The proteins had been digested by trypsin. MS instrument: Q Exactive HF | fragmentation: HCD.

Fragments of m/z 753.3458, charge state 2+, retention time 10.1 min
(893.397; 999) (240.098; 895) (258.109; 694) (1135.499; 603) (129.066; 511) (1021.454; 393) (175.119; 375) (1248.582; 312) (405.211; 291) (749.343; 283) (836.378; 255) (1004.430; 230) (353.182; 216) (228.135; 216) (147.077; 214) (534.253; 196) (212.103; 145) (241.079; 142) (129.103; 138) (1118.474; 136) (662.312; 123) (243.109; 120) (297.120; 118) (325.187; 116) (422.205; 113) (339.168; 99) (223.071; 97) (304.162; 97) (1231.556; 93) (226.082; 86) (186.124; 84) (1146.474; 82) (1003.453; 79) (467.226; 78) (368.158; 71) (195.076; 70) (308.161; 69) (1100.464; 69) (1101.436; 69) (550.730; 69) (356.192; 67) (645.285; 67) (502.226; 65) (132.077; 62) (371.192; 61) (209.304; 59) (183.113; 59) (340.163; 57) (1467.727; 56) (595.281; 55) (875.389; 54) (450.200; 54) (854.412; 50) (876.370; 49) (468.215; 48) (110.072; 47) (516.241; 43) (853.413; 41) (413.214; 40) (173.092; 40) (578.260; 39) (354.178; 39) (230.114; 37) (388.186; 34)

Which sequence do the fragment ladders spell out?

The uncharged mass of the precursor at m/z 753.3458 (2+) is 1504.677 Da.

The y ladder begins at 19.018 (water plus a proton) and is read from the C-terminus:
y1 175.119: +156.101 = R
y2 304.162: +129.043 = E
y3 405.211: +101.049 = T
y4 534.253: +129.042 = E
y5 662.312: +128.059 = Q
y6 749.343: +87.031 = S
y7 836.378: +87.035 = S
y8 893.397: +57.019 = G
y9 1021.454: +128.057 = Q
y10 1135.499: +114.045 = N
y11 1248.582: +113.083 = L/I
Step from the last y ion to MH+: 257.10 = possibly A + W, or C(+57.02) + P, or E + Q

b ladder from the N-terminus, baseline proton = 1.007:
b2 258.109: +257.102 = possibly A + W, or C(+57.02) + P, or E + Q
b3 371.192: +113.083 = L/I

Sequence with mass gaps: [257.102]LNQGSSQETER. L is written for L/I.

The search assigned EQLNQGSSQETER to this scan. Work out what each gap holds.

EQ accounts for the 257.102 gap (calc. 257.101).
The whole peptide comes to 1504.675 Da, against 1504.677 measured.

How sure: almost certain, 99%
Peak assignments: y1 175.12; y2 304.16; y3 405.21; y4 534.25; y5 662.31; y6 749.34; y7 836.38; y8 893.40; y9 1021.45; y10 1135.50; y11 1248.58; b2 258.11; b3 371.19; y3-NH3 388.19; y4-H2O 516.24; y5-NH3 645.29; y8-H2O 875.39; y8-NH3 876.37; y9-H2O 1003.45; y9-NH3 1004.43; y9-H2O(2+) 502.23; y10-NH3 1118.47; y11-NH3 1231.56; b2-H2O 240.10; b2-NH3 241.08; b3-H2O 353.18; b4-H2O 467.23; b4-NH3 468.22; b5-H2O 595.28; a2 230.11; LN internal 228.14; NQ internal 243.11; QLN internal 356.19; LNQG internal 413.21